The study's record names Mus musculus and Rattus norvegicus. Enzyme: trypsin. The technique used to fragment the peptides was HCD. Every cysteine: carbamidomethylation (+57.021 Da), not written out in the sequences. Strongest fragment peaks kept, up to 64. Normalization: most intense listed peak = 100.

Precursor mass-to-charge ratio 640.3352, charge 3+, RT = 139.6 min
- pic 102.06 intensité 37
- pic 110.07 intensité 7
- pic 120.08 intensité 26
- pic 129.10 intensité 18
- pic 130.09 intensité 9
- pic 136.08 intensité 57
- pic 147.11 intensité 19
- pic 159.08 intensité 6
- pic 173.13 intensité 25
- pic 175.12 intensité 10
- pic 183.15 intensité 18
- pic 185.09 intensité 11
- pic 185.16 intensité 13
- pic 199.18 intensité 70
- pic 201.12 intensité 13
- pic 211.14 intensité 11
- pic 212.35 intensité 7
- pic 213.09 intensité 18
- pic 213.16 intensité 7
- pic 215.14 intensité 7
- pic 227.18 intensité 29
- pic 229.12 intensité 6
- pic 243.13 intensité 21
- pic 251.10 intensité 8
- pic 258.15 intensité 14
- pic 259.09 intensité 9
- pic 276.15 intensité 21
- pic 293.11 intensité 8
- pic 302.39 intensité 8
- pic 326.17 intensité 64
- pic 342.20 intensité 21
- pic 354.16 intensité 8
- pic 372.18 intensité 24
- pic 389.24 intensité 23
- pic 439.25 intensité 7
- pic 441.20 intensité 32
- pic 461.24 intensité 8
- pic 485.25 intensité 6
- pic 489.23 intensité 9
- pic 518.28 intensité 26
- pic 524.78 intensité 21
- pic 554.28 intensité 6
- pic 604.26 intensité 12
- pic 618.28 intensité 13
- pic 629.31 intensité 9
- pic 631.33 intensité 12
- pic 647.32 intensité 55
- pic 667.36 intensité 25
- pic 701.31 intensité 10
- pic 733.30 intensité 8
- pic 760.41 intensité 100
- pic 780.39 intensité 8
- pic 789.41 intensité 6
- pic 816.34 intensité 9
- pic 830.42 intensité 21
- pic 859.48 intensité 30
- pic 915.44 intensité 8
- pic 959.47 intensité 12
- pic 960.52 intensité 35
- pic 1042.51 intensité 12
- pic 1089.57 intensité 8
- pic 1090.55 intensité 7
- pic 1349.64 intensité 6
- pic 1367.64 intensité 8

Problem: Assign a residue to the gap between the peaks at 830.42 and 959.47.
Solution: Gap: 129.05 | Match: glutamate (E) | Residue mass: 129.04

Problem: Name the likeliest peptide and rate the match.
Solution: LLDPLDYETVIEELEK
Est. probability: 99%
Other contenders: none

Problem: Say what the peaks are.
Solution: 102.06 -> imm. E | 129.10 -> y1-H2O | 130.09 -> y1-NH3 | 136.08 -> imm. Y | 147.11 -> y1 | 173.13 -> TV-CO internal | 183.15 -> PL-CO internal | 185.09 -> DP-CO internal | 185.16 -> VI-CO internal | 199.18 -> a2 | 201.12 -> TV internal | 211.14 -> PL internal | 213.09 -> DP internal | 213.16 -> VI internal | 215.14 -> IE-CO internal | 227.18 -> b2 | 229.12 -> LD internal | 243.13 -> IE internal | 258.15 -> y2-H2O | 259.09 -> EE internal | 276.15 -> y2 | 293.11 -> YE internal | 326.17 -> LDP internal | 342.20 -> b3 | 354.16 -> IEE-H2O internal | 372.18 -> IEE internal | 389.24 -> y3 | 439.25 -> b4 | 441.20 -> DPLD internal | 485.25 -> IEEL internal | 489.23 -> PLDY internal | 518.28 -> y4 | 618.28 -> PLDYE internal | 629.31 -> y5-H2O | 647.32 -> y5 | 667.36 -> b6 | 760.41 -> y6 | 780.39 -> y13-H2O^2 | 830.42 -> b7 | 859.48 -> y7 | 959.47 -> b8 | 960.52 -> y8 | 1042.51 -> b9-H2O | 1089.57 -> y9 | 1090.55 -> y9 13C | 1349.64 -> y11-H2O

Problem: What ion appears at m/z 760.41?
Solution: The m/z 760.41 peak is y6, meaning the last 6 residues (IEELEK), charge 1+.